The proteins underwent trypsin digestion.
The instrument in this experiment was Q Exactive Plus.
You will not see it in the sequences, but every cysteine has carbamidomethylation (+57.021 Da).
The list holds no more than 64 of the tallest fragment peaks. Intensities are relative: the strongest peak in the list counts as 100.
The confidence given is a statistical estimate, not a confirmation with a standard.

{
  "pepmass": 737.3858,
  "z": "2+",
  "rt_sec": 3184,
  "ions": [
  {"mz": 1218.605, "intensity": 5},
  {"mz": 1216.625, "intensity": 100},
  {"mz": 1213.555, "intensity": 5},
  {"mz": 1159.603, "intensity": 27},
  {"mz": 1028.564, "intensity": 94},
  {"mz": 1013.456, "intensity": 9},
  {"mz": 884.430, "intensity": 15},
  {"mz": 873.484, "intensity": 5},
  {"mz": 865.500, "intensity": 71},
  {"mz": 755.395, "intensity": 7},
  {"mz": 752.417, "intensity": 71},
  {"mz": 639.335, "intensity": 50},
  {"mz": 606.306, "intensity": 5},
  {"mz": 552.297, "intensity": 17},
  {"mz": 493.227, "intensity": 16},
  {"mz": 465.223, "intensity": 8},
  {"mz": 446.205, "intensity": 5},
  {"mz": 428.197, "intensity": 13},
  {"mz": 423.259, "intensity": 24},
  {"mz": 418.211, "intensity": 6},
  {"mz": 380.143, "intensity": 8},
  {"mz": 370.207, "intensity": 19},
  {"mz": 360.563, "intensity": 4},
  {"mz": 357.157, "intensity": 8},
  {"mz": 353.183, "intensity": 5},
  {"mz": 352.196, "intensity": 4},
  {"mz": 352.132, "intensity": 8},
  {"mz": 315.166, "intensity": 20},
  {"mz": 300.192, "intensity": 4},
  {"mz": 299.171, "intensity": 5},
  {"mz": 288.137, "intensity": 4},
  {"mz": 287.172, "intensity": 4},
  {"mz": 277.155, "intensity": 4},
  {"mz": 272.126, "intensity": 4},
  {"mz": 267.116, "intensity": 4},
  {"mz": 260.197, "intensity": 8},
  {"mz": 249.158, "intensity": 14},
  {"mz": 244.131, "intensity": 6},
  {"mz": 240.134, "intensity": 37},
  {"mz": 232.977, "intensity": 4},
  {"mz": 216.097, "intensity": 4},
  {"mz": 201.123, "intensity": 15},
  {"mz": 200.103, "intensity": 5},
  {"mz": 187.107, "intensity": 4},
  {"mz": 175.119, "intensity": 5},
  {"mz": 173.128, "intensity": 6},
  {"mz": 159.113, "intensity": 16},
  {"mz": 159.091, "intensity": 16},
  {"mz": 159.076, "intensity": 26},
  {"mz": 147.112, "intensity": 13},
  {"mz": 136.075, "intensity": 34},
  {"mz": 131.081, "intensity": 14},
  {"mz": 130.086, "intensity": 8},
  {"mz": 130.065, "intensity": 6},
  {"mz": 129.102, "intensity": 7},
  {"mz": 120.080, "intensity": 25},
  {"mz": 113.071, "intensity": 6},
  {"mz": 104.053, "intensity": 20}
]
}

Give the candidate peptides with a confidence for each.
ASVGMYILSEYIK
Reliability: 0.99

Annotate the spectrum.
Imm-M = 104.053, y1-H2O = 129.102, y1-NH3 = 130.086, a2 = 131.081, Imm-Y = 136.075, y1 = 147.112, b2 = 159.076, internal SV-CO = 159.113, internal LS-CO = 173.128, internal SV = 187.107, internal LS = 201.123, b3-H2O = 240.134, internal YI-CO = 249.158, y2 = 260.197, internal YI = 277.155, a4 = 287.172, internal VGM = 288.137, b4 = 315.166, internal GMY = 352.132, internal SEY = 380.143, a5 = 418.211, y3 = 423.259, b5-H2O = 428.197, b5 = 446.205, internal LSEY = 493.227, y4 = 552.297, y5 = 639.335, y6 = 752.417, y7 = 865.500, y8 = 1028.564, y9 = 1159.603, y10 = 1216.625

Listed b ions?
b2, b4 and b5.

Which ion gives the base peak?
At m/z 1216.625 the ion is y10, which denotes the last 10 residues (GMYILSEYIK), charge 1+.

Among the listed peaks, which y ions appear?
y1, y2, y3, y4, y5, y6, y7, y8, y9 and y10.